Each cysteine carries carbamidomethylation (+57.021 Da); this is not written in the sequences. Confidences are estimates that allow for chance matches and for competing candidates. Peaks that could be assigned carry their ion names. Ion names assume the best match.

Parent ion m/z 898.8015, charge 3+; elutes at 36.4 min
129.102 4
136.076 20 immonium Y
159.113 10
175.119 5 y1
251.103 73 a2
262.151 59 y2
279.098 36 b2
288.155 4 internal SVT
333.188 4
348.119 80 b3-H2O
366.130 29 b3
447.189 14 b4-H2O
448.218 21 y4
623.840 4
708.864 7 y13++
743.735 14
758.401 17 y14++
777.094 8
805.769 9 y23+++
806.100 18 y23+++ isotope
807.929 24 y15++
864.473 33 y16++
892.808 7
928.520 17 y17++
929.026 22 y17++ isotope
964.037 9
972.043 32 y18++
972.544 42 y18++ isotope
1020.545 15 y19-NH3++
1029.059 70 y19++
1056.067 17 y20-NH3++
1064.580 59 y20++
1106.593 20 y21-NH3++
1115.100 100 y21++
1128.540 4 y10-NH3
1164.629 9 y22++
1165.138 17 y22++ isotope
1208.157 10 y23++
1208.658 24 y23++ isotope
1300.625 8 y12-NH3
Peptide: DYSVTANSKIVVVTAGVRQQEGESR as its M+1 isotope (very likely)
PTMs: none | Matched intensity: 94% | Cleavages seen: 14 of 24 | Protein match: L-lactate dehydrogenase B chain (LDHB, P07195) | Position in protein: 83-107 | Species: Homo sapiens | Measured neutral mass: 2693.383 Da (M+1 peak) | Stretches of unproven order: D1-Y2, V13-E21, G22-E23

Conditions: Organism: Homo sapiens. Digestion: trypsin. The peptide ions were fragmented by HCD.